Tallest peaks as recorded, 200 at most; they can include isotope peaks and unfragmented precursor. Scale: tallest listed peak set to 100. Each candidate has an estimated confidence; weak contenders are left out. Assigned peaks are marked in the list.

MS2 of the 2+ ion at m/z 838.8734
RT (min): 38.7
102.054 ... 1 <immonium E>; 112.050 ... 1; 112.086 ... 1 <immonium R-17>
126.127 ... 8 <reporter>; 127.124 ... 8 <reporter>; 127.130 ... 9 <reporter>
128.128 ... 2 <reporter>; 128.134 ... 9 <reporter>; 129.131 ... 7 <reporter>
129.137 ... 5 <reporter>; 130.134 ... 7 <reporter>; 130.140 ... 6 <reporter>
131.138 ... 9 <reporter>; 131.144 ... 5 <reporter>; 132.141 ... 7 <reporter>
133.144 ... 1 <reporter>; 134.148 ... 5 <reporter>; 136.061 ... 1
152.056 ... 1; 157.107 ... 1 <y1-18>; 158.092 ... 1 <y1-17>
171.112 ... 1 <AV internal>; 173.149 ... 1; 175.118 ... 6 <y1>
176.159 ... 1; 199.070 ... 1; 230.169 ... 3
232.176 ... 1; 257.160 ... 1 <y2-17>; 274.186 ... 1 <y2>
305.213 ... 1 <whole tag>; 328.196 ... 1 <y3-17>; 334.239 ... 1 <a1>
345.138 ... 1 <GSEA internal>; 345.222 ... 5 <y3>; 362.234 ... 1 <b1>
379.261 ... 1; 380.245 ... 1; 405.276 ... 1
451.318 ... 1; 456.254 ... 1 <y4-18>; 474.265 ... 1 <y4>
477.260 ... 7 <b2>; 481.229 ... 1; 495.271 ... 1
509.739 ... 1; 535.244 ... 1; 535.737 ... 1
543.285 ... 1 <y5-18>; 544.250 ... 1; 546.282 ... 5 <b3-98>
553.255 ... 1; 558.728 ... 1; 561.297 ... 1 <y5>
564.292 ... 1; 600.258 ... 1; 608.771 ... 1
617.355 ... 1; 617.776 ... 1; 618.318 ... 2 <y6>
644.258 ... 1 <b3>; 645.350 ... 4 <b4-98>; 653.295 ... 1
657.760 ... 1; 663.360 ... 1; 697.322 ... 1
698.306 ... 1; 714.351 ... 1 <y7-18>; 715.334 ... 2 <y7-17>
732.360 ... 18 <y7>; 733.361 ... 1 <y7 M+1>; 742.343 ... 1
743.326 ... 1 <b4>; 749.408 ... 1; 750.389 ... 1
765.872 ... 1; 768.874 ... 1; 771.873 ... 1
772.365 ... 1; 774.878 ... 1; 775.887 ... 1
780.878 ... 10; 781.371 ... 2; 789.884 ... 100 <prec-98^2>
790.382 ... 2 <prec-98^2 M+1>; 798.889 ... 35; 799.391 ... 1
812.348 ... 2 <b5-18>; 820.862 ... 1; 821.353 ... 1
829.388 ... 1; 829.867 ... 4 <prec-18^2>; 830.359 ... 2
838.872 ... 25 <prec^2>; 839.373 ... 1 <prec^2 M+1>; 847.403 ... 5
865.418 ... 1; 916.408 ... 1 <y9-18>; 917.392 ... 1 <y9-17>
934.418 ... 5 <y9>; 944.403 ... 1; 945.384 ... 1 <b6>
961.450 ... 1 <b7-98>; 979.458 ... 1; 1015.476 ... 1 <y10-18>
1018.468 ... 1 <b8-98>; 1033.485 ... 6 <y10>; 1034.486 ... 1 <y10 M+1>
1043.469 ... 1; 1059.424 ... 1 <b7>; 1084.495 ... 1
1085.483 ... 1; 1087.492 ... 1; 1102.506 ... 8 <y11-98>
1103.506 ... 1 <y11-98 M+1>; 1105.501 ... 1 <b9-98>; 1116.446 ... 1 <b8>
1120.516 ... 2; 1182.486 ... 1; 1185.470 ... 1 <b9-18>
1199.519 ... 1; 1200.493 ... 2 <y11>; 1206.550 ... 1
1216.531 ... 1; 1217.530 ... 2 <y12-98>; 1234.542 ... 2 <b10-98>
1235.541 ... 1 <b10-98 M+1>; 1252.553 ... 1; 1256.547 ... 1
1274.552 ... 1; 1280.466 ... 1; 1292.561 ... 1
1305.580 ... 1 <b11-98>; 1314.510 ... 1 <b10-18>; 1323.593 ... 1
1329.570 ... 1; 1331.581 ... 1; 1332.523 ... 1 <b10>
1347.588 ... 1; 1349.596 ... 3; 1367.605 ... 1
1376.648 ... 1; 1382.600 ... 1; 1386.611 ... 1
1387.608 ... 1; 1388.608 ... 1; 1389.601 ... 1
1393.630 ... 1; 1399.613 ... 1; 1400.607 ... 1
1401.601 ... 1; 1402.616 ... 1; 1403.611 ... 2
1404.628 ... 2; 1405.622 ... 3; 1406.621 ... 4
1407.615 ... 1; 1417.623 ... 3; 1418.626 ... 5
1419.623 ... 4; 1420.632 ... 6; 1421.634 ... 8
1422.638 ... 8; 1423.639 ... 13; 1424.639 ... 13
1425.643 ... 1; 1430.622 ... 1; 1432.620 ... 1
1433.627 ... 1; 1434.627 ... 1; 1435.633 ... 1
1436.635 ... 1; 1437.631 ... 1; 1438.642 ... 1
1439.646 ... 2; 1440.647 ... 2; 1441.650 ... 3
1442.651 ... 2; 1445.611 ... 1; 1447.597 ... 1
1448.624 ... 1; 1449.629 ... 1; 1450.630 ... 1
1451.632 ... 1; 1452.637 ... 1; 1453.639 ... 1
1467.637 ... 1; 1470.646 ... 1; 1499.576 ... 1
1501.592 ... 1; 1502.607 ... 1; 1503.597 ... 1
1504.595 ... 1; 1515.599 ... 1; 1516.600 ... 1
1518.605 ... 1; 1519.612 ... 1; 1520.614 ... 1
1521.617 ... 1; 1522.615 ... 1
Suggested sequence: [+304.2071]-GDS[+79.9663]VSDNGSEAVR [0.99]
Calculated monoisotopic mass: 1675.7375 Da; Precursor mass error: -3.1 ppm; Intensity explained: 62%; Bond coverage: 11 of 12; Stretches of unproven order: S5-D6

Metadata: The digestion used trypsin. Fragmentation mode: HCD.